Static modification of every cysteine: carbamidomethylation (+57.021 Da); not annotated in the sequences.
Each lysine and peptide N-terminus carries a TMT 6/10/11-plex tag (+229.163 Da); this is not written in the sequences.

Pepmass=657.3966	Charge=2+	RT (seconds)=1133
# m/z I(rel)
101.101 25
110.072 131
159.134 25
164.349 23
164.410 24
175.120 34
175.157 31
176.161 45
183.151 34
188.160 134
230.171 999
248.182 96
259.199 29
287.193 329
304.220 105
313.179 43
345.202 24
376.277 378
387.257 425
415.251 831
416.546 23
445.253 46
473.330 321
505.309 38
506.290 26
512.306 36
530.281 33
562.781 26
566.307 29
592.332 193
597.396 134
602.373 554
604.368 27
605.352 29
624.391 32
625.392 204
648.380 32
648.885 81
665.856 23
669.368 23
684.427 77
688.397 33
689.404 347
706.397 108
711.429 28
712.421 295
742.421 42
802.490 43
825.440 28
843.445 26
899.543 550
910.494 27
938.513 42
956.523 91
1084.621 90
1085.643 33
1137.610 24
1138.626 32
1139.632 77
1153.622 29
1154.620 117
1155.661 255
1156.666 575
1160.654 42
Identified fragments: y1 (376.277), y3 (602.373), y4 (689.404), y4^2 (345.202), y5 (802.490), y6 (899.543), b1 (287.193), b2 (415.251), b3 (512.306), b4 (625.392), b5 (712.421), b7 (938.513), a1 (259.199), a2 (387.257), a4 (597.396), a5 (684.427), p-NH3^2 (648.885), tag ion (230.171)
Call: GQPLSPEK (prob. 0.99)
Mods: only the fixed ones
Elemental formula: C53[13C]8H102N12[15N]2O17
Theoretical neutral mass: 1312.7756 Da
Error: +2.3 ppm
Explained intensity: 62%
Backbone bonds with an ion: 6 of 7
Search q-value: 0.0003
Source protein: Immunoglobulin heavy constant mu (IGHM, P01871)
Location: 369-376
Observed mass: 1312.779 Da
Order not fixed by the main ion series: P6-E7

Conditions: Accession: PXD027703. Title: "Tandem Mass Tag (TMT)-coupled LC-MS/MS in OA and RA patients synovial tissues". Organism of origin: Homo sapiens. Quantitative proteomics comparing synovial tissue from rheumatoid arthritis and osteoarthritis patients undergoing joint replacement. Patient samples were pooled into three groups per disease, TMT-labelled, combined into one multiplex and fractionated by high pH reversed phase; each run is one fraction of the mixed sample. Sample conditions: run type: fraction series; material: synovial tissue; mixed groups: rheumatoid arthritis pools and osteoarthritis pools; extract: high pH reversed-phase peptide fraction. Peptides were generated by digestion with trypsin. Acquisition details: instrument Q Exactive, fragmentation HCD.